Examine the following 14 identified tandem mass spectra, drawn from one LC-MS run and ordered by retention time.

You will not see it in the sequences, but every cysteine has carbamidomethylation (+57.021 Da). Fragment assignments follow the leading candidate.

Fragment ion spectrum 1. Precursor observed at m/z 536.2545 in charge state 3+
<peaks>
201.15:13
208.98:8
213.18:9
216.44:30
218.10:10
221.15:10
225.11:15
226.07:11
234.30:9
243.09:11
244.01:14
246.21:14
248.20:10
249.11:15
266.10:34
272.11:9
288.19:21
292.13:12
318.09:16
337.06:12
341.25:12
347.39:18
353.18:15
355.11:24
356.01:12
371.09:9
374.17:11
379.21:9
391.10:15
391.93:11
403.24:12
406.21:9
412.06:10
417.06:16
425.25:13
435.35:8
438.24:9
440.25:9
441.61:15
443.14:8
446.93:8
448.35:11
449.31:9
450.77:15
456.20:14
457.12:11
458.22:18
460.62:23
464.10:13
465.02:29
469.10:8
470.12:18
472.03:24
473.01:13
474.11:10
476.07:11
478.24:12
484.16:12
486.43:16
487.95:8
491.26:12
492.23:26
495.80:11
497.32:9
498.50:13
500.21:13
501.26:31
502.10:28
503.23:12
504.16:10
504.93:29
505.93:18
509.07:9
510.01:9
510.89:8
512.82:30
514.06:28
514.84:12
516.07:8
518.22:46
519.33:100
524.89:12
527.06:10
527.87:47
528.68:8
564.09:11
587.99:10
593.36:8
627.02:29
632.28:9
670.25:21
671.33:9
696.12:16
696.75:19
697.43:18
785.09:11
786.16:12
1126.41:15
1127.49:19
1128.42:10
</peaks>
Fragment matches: 218.10 [y2 +AK] | 355.11 [y3 +H] | 470.12 [y4 +D] | 670.25 [y6 +SL] | 1126.41 [y10] | 353.18 [b3 +SQH] | 469.10 [b8(2+)] | 512.82 [b9(2+) +S] | 501.26 [y13-H2O(3+)] | 671.33 [y6 isotope]
ID: SQHKPDEDSLDHAK
Assignment confidence: 99%
Precursor error: +2.1 ppm | Intensity explained: 12% | Backbone bonds with an ion: 7 of 13 | Protein match: Polyketide synthase PksJ (pksJ, P40806)

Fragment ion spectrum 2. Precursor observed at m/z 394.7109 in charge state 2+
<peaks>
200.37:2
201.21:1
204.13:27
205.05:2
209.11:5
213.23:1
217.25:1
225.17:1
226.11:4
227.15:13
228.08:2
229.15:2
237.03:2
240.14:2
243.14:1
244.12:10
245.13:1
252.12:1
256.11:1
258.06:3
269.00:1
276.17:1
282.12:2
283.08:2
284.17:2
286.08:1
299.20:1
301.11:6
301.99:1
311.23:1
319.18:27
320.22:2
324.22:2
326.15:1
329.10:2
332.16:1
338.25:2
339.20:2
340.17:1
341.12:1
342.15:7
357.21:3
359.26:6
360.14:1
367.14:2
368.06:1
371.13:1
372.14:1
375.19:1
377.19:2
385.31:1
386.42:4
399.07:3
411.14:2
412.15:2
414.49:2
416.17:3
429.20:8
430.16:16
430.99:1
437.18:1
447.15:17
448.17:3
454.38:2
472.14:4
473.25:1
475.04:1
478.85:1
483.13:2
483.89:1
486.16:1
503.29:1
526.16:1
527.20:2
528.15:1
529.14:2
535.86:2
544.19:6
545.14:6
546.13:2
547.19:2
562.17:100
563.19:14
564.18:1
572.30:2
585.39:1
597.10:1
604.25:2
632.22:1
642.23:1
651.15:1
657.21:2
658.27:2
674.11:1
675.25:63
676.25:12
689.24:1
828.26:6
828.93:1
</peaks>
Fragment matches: 204.13 [y2 +GK] | 319.18 [y3 +D] | 447.15 [y4 +Q] | 562.17 [y5 +D] | 675.25 [y6 +L] | 227.15 [b2 +LL] | 342.15 [b3 +D] | 301.11 [y3-H2O] | 429.20 [y4-H2O] | 430.16 [y4-NH3] | 544.19 [y5-H2O] | 545.14 [y5-NH3] | 657.21 [y6-H2O] | 209.11 [b2-H2O] | 430.99 [y4-NH3 isotope] | 448.17 [y4 isotope] | 546.13 [y5-NH3 isotope] | 563.19 [y5 isotope] | 676.25 [y6 isotope]
ID: LLDQDGK
Assignment confidence: 99%
Precursor error: -0.4 ppm | Intensity explained: 69% | Backbone bonds with an ion: 5 of 6 | Protein match: ATP phosphoribosyltransferase regulatory subunit (hisZ, O34459)

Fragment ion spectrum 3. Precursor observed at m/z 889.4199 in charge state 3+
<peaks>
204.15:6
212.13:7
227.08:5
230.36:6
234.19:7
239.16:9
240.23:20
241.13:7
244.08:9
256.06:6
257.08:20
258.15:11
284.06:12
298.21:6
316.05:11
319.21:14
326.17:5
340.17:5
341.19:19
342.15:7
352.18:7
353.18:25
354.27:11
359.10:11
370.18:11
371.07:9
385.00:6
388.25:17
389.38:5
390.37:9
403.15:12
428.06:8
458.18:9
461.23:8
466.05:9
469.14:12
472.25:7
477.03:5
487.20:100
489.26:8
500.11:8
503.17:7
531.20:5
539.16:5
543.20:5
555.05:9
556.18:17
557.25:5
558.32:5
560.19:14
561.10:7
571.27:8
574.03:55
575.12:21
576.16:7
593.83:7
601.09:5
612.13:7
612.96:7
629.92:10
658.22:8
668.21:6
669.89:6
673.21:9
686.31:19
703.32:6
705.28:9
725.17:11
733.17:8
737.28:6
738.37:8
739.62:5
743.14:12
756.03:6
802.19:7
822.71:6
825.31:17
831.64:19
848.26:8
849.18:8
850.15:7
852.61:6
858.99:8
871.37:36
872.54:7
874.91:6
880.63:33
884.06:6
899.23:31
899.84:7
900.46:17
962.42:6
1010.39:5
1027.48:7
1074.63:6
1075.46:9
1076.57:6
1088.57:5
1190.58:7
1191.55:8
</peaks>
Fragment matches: 560.19 [y5] | 673.21 [y6 +L] | 802.19 [y7 +E] | 899.23 [y8 +P] | 1027.48 [y9 +Q] | 1190.58 [y10 +Y] | 1075.46 [y18(2+)] | 257.08 [b2 +KQ] | 669.89 [b11(2+)] | 738.37 [b12(2+) +H] | 359.10 [y3-NH3] | 543.20 [y5-NH3] | 239.16 [b2-H2O] | 561.10 [y5 isotope]
ID: KQFLDEHNNPDHYQPELPSSNR isolated at M+1
Assignment confidence: 85%
Also possible: something unlisted - 15%
Intensity explained: 14% | Backbone bonds with an ion: 9 of 21

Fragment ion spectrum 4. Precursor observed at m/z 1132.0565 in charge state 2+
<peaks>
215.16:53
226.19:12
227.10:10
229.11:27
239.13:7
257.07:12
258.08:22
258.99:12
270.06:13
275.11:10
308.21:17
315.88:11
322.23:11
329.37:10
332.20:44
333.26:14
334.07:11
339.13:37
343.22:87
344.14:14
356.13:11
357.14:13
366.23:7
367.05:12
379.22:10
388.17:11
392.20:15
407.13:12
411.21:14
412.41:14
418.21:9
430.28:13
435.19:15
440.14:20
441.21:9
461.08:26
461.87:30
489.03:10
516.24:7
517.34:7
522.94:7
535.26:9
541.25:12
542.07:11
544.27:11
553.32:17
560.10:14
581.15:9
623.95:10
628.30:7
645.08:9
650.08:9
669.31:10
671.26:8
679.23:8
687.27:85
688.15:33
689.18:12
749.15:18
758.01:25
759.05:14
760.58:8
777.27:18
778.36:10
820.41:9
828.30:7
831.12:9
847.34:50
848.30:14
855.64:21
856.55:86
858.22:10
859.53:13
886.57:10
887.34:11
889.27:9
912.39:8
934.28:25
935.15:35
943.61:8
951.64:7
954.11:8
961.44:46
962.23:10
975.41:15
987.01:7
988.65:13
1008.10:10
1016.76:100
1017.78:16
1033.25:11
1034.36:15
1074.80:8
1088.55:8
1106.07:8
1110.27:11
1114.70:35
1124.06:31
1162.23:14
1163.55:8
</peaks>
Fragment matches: 275.11 [y2 +QK] | 332.20 [y3 +G] | 461.08 [y4 +E] | 687.27 [y6 +PE] | 847.34 [y7 +C] | 934.28 [y8 +S] | 1033.25 [y9 +V] | 758.01 [y13(2+)] | 912.39 [y16(2+) +LPV] | 961.44 [y17(2+) +P] | 215.16 [b2 +TI] | 343.22 [b3 +Q] | 440.14 [b4 +P] | 553.32 [b5 +L] | 886.57 [b8 +PVH] | 257.07 [y2-H2O] | 258.08 [y2-NH3] | 669.31 [y6-H2O] | 535.26 [b5-H2O] | 688.15 [y6 isotope] | 848.30 [y7 isotope]
ID: TIQPLPVHTNEVSCPEEGQK
Assignment confidence: 99%
Precursor error: +1.5 ppm | Intensity explained: 35% | Backbone bonds with an ion: 13 of 19 | Protein match: 6-carboxyhexanoate--CoA ligase (bioW, P53559)

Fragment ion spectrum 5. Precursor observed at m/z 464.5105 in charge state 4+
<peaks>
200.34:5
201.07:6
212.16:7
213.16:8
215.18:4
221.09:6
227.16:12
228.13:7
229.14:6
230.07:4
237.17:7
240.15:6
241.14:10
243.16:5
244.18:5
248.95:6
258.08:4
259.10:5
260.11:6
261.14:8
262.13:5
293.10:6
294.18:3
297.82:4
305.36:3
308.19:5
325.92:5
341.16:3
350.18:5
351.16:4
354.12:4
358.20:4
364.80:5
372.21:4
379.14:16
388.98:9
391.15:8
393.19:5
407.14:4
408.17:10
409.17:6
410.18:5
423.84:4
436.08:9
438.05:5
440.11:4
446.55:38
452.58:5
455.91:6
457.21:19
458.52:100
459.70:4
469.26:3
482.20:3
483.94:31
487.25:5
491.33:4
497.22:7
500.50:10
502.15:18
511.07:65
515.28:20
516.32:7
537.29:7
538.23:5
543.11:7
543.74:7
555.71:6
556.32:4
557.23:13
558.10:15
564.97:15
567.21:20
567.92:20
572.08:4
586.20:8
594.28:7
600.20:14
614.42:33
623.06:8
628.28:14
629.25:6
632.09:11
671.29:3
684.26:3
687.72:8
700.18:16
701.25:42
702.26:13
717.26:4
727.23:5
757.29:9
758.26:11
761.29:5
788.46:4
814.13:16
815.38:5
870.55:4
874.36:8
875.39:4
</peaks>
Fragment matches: 457.21 [y4] | 594.28 [y5 +H] | 757.29 [y6 +Y] | 379.14 [y6(2+)] | 870.55 [y7 +I] | 500.50 [y8(2+) +E] | 564.97 [y9(2+) +E] | 614.42 [y10(2+) +V] | 567.21 [y15(3+)] | 515.28 [b5] | 628.28 [b6 +I] | 700.18 [b12(2+)] | 516.32 [b5 isotope] | 629.25 [b6 isotope]
ID: RIGTSIVEEIYHPGKR
Assignment confidence: 99%
Precursor error: +0.9 ppm | Intensity explained: 19% | Backbone bonds with an ion: 9 of 15 | Protein match: Polyketide biosynthesis acyltransferase homolog PksD (pksD, O34877)

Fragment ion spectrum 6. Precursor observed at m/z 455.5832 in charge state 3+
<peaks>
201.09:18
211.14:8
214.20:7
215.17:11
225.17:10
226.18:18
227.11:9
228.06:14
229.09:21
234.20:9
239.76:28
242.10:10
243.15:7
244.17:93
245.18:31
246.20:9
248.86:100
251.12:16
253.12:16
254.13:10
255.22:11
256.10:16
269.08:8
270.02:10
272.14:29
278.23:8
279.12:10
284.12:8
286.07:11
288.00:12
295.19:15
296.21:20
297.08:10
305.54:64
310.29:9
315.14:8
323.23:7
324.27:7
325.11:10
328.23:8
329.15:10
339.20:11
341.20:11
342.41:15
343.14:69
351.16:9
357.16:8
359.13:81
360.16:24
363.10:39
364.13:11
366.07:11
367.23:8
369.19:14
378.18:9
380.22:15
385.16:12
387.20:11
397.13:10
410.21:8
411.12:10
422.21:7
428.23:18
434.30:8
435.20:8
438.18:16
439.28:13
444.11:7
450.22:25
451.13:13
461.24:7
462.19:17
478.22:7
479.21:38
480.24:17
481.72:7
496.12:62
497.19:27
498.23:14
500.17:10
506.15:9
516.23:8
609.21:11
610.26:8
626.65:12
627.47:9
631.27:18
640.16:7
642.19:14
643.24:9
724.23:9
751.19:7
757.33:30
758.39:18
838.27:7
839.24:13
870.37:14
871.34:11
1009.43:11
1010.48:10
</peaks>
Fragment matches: 244.17 [y2 +PK] | 359.13 [y3 +D] | 496.12 [y4 +H] | 248.86 [y4(2+)] | 609.21 [y5 +L] | 305.54 [y5(2+)] | 284.12 [b3 +LGL] | 435.20 [b8(2+)] | 478.22 [y4-H2O] | 479.21 [y4-NH3] | 256.10 [a3] | 360.16 [y3 isotope] | 480.24 [y4-NH3 isotope] | 497.19 [y4 isotope]
ID: LGLAQCLLHDPK
Assignment confidence: 99%
Precursor error: -0.3 ppm | Intensity explained: 33% | Backbone bonds with an ion: 5 of 11 | Protein match: Uncharacterized ABC transporter ATP-binding protein YhcH (yhcH, P54592)

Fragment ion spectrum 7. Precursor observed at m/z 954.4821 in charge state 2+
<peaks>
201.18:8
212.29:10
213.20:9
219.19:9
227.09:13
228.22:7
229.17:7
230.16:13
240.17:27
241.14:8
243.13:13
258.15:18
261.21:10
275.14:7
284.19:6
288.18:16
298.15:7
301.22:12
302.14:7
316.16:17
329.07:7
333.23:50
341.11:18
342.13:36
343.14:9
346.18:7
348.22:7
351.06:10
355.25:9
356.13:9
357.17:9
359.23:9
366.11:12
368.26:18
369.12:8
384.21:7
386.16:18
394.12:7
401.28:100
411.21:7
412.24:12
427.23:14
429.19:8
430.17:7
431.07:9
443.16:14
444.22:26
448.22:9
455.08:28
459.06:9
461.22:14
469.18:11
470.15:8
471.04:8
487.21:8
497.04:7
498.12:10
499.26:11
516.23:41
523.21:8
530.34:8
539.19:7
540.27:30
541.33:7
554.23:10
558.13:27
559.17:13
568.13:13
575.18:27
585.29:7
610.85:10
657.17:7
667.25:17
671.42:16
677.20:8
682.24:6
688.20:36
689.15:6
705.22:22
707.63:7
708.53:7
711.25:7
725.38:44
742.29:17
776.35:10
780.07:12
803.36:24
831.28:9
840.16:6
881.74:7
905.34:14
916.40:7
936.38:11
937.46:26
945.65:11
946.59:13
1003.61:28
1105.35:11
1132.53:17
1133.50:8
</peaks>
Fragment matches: 333.23 [y2 +WK] | 461.22 [y3 +Q] | 575.18 [y4 +N] | 688.20 [y5 +L] | 803.36 [y6 +D] | 916.40 [y7 +I] | 1003.61 [y8 +S] | 1132.53 [y9 +E] | 258.15 [b2 +KE] | 386.16 [b3 +Q] | 487.21 [b4 +T] | 558.13 [b5 +A] | 705.22 [b6 +F] | 776.35 [b7 +A] | 905.34 [b8 +E] | 1105.35 [b10 +SI] | 316.16 [y2-NH3] | 443.16 [y3-H2O] | 240.17 [b2-H2O] | 368.26 [b3-H2O] | 469.18 [b4-H2O] | 540.27 [b5-H2O] | 230.16 [a2] | 530.34 [a5] | 945.65 [parent-H2O(2+)] | 559.17 [b5 isotope] | 689.15 [y5 isotope] | 1133.50 [y9 isotope]
ID: KEQTAFAESIDLNQWK
Assignment confidence: 99%
Precursor error: +3.7 ppm | Intensity explained: 36% | Backbone bonds with an ion: 13 of 15 | Protein match: Polyketide synthase PksM (pksM, P40872)

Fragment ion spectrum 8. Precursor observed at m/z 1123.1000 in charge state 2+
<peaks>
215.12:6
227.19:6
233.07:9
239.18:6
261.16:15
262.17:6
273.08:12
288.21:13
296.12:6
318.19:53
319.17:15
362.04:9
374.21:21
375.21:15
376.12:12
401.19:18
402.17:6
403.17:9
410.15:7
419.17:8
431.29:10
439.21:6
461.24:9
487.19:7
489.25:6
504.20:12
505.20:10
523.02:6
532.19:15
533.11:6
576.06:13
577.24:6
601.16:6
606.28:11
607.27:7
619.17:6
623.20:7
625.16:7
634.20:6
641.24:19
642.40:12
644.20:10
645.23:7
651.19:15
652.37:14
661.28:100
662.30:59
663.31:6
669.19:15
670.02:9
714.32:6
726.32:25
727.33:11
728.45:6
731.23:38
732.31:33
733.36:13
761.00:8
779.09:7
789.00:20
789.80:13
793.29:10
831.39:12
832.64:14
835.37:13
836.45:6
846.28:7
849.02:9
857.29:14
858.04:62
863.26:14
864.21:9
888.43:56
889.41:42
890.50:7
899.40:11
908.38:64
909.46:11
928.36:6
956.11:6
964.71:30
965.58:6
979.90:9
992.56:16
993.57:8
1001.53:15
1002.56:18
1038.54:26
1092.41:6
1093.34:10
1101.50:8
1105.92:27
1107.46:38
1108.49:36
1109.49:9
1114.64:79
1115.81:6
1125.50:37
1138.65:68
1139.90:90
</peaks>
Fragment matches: 288.21 [y2 +LR] | 401.19 [y3 +L] | 661.28 [y5 +PY] | 831.39 [y7 +GI] | 888.43 [y8 +G] | 1001.53 [y9 +I] | 1138.65 [y10 +H] | 789.00 [y14(2+)] | 908.38 [y16(2+) +TH] | 318.19 [b3 +GLF] | 431.29 [b4 +I] | 532.19 [b5 +T] | 669.19 [b6 +H] | 726.32 [b7 +G] | 863.26 [b8 +H] | 992.56 [b9 +E] | 1107.46 [b10 +D] | 403.17 [a4] | 504.20 [a5] | 641.24 [a6] | 835.37 [a8] | 402.17 [y3 isotope] | 533.11 [b5 isotope] | 727.33 [b7 isotope] | 864.21 [b8 isotope] | 993.57 [b9 isotope]
ID: GLFITHGHEDHIGGIPYLLR
Assignment confidence: 99%
Precursor error: +2.3 ppm | Intensity explained: 37% | Backbone bonds with an ion: 14 of 19 | Protein match: Ribonuclease J1 (rnjA, Q45493)

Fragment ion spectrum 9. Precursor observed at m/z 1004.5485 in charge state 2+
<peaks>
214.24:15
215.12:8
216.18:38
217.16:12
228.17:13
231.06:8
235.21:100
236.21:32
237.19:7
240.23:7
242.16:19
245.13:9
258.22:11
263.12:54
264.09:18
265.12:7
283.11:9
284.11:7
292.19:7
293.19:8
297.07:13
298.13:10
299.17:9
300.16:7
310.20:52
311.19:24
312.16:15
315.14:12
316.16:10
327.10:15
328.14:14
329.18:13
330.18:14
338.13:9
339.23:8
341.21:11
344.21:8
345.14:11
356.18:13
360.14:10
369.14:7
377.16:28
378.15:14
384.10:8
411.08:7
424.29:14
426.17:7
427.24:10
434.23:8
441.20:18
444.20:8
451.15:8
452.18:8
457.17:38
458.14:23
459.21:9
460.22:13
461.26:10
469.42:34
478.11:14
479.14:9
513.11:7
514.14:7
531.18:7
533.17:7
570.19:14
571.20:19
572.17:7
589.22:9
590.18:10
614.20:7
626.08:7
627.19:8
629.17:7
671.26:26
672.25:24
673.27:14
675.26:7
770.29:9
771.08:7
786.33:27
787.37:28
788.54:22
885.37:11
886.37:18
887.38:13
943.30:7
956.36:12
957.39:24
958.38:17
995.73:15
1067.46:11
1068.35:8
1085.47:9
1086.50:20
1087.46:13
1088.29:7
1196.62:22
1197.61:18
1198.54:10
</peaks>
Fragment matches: 533.17 [y5] | 675.26 [y7 +AA] | 1067.46 [y10 +TYQ] | 1196.62 [y11 +E] | 228.17 [b2 +KV] | 356.18 [b3 +Q] | 469.42 [b4 +L] | 245.13 [y2-NH3] | 338.13 [b3-H2O] | 452.18 [b4-NH3] | 995.73 [parent-H2O(2+)] | 1068.35 [y10 isotope] | 1197.61 [y11 isotope]
ID: KVQLPFVETYQAAGTLSR
Assignment confidence: 90%
Precursor error: +1.8 ppm | Intensity explained: 12% | Backbone bonds with an ion: 7 of 17 | Protein match: Acetolactate synthase (alsS, Q04789)

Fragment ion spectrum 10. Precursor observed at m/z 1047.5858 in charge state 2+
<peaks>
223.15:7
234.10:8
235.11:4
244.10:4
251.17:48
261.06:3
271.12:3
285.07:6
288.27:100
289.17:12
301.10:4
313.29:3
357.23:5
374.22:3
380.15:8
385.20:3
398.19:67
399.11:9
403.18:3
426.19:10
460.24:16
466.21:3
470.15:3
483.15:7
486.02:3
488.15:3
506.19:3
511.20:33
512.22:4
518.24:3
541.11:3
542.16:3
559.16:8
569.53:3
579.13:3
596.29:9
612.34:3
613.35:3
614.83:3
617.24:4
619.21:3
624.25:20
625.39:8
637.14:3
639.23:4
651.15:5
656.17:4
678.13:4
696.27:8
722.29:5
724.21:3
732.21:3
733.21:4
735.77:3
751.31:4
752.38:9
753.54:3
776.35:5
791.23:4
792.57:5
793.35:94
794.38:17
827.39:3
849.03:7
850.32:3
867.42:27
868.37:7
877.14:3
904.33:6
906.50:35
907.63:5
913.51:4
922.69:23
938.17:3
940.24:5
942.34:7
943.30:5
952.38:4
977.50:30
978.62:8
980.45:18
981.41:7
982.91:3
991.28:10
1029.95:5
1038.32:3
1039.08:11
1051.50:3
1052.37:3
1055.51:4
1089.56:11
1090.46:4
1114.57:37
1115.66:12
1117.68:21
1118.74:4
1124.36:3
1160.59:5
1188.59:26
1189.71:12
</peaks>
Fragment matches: 288.27 [y2 +IR] | 403.18 [y3 +D] | 460.24 [y4 +G] | 559.16 [y5 +V] | 696.27 [y6 +H] | 793.35 [y7 +P] | 906.50 [y8 +L] | 977.50 [y9 +A] | 1114.57 [y10 +H] | 922.69 [y16(2+)] | 991.28 [y17(2+) +H] | 251.17 [b2 +LH] | 398.19 [b3 +F] | 511.20 [b4 +L] | 624.25 [b5 +L] | 752.38 [b6 +Q] | 867.42 [b7 +D] | 980.45 [b8 +L] | 1117.68 [b9 +H] | 1188.59 [b10 +A] | 271.12 [y2-NH3] | 385.20 [y3-H2O] | 776.35 [y7-NH3] | 234.10 [b2-NH3] | 380.15 [b3-H2O] | 850.32 [b7-NH3] | 223.15 [a2] | 596.29 [a5] | 1089.56 [a9] | 1160.59 [a10] | 399.11 [b3 isotope] | 512.22 [b4 isotope] | 625.39 [b5 isotope] | 753.54 [b6 isotope] | 794.38 [y7 isotope] | 868.37 [b7 isotope] | 907.63 [y8 isotope] | 978.62 [y9 isotope] | 981.41 [b8 isotope] | 1115.66 [y10 isotope] | 1118.74 [b9 isotope] | 1189.71 [b10 isotope]
ID: LHFLLQDLHALPHVGDIR
Assignment confidence: 99%
Precursor error: +1.7 ppm | Intensity explained: 77% | Backbone bonds with an ion: 16 of 17 | Protein match: L-Lysine--8-amino-7-oxononanoate transaminase (bioK, P53555)

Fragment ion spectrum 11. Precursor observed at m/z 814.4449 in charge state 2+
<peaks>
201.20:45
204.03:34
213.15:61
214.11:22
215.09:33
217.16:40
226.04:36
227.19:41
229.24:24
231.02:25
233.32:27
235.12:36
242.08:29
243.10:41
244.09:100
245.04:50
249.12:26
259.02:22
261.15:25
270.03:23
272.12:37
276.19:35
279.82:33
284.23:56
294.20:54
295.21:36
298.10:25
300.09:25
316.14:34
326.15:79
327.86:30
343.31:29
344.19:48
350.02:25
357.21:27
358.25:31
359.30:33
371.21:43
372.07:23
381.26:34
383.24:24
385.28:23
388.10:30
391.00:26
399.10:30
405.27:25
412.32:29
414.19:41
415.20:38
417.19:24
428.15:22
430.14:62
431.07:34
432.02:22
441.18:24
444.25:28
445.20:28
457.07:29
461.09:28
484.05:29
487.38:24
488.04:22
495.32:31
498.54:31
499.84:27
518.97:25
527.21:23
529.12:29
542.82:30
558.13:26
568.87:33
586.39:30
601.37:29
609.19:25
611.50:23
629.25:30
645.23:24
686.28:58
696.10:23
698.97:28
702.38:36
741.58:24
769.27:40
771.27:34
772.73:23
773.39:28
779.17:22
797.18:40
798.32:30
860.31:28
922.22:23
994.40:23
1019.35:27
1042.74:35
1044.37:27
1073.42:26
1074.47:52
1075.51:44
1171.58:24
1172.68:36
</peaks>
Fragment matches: 244.09 [y2 +PK] | 357.21 [y3 +I] | 414.19 [y4 +G] | 527.21 [y5 +I] | 343.31 [y7(2+) +TG] | 1042.74 [y10 +IED] | 1171.58 [y11 +E] | 231.02 [b2 +ET] | 344.19 [b3 +I] | 457.07 [b4 +I] | 1044.37 [b9] | 226.04 [y2-H2O] | 326.15 [b3-H2O] | 316.14 [a3] | 586.39 [b5 or y11(2+)]
ID: ETIIEIEDTGIGIPK
Assignment confidence: 99%
Precursor error: +2.2 ppm | Intensity explained: 18% | Backbone bonds with an ion: 10 of 14 | Protein match: Sensor histidine kinase YclK (yclK, P94414)

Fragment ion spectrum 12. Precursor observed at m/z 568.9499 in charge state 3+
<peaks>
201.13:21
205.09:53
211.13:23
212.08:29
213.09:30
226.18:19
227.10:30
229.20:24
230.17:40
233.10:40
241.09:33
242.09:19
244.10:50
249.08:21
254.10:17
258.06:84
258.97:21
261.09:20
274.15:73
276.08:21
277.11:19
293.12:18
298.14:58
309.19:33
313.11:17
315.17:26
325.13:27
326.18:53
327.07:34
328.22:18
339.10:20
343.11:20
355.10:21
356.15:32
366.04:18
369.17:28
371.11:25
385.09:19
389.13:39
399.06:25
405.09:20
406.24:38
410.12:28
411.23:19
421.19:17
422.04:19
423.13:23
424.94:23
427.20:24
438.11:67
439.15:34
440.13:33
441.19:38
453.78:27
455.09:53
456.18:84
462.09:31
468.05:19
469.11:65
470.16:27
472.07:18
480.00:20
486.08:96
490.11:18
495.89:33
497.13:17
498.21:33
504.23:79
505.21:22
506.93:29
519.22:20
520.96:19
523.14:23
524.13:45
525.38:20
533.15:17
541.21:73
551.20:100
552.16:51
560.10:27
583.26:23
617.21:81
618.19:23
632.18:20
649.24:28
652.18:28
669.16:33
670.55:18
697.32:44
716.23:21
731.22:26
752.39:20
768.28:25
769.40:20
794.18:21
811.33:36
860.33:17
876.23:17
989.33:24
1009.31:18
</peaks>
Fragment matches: 274.15 [y2 +VR] | 389.13 [y3 +D] | 504.23 [y4 +D] | 617.21 [y5 +I] | 423.13 [y7(2+) +EV] | 211.13 [b2 +IP] | 469.11 [b4 +EE] | 632.18 [b5 +Y] | 731.22 [b6 +V] | 860.33 [b7 +E] | 989.33 [b8 +E] | 371.11 [y3-H2O] | 716.23 [y6 or b12(2+)] | 470.16 [b4 isotope] | 505.21 [y4 isotope] | 618.19 [y5 isotope]
ID: IPEEYVEEVIDDVR
Assignment confidence: 99%
Precursor error: +1.4 ppm | Intensity explained: 18% | Backbone bonds with an ion: 10 of 13 | Protein match: Uncharacterized protein (zpdR, S5DTQ0)

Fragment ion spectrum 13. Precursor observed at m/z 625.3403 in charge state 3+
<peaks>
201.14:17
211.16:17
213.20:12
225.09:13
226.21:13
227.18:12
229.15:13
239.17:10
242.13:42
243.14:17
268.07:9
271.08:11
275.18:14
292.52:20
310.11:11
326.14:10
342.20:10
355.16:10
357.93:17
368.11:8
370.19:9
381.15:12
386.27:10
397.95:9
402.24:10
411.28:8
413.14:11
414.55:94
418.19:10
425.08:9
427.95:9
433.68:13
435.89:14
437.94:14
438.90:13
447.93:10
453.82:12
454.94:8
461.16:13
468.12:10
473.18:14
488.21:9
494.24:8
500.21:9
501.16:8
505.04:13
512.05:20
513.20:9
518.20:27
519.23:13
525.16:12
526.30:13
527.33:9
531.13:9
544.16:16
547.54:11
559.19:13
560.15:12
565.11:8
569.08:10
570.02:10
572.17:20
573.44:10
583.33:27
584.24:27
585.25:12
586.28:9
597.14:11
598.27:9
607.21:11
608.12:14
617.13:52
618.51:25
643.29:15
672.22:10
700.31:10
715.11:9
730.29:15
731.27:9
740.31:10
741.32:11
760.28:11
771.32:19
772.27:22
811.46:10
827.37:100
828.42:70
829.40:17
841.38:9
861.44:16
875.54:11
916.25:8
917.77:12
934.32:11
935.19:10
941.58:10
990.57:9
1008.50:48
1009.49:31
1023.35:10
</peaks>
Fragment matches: 275.18 [y3 +AGK] | 461.16 [y4 +W] | 518.20 [y5 +G] | 617.13 [y6 +V] | 730.29 [y7 +I] | 827.37 [y8 +P] | 414.55 [y8(2+)] | 242.13 [b3 +VAA] | 370.19 [b5 +GA] | 572.17 [b7 +MA] | 643.29 [b8 +A] | 771.32 [b10 +AG] | 386.27 [b10(2+)] | 934.32 [b11 +Y] | 500.21 [y5-H2O]
ID: VAAGAMAAAGYIPIVGWAGK
Assignment confidence: 99%
Precursor error: +3.8 ppm | Intensity explained: 28% | Backbone bonds with an ion: 12 of 19 | Protein match: Toxin YqcG (yqcG, P45942)

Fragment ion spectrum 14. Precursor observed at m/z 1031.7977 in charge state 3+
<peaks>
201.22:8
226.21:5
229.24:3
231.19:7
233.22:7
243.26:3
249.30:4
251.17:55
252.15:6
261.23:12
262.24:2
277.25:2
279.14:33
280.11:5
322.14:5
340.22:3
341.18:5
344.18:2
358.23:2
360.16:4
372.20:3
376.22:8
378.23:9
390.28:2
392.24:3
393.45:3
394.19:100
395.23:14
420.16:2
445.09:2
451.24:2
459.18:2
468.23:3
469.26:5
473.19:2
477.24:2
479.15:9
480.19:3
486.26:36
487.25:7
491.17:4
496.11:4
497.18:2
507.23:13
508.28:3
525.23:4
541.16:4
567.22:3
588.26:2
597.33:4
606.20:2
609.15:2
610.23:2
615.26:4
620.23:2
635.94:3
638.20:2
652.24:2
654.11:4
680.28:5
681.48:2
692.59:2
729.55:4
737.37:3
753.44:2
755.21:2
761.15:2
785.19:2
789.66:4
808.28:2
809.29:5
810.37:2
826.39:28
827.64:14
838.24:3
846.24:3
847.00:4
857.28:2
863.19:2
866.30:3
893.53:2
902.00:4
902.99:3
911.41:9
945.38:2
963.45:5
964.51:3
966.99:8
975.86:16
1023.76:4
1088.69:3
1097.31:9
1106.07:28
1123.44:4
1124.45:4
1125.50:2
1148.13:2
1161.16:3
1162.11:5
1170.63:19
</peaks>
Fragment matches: 261.23 [y2 +NK] | 486.26 [y4 +PQ] | 615.26 [y5 +E] | 826.39 [y7 +PN] | 963.45 [y8 +H] | 1123.44 [y9 +C] | 911.41 [y15(2+)] | 975.86 [y16(2+) +E] | 279.14 [b2 +DY] | 394.19 [b3 +D] | 507.23 [b4 +I] | 378.23 [b6(2+) +FT] | 372.20 [y3-NH3] | 469.26 [y4-NH3] | 597.33 [y5-H2O] | 251.17 [a2] | 479.15 [a4] | 395.23 [b3 isotope] | 487.25 [y4 isotope] | 508.28 [b4 isotope] | 964.51 [y8 isotope]
ID: DYDIFTEFIEENGHIFCHPNEPQNK
Assignment confidence: 99%
Precursor error: +3.3 ppm | Intensity explained: 54% | Backbone bonds with an ion: 12 of 24 | Protein match: Uncharacterized protein YfmG (yfmG, O34722)

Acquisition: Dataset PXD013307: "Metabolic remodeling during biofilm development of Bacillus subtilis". Sampled organism(s): Bacillus subtilis subsp. subtilis NCIB 3610 = ATCC 6051 = DSM 10. Sample conditions: strain: NCIB 3610; material: pellicle biofilm cells; time: 32 h. The proteins had been digested by trypsin. Fragmentation: HCD. Fragment masses are of low resolution, good to about 0.5 m/z.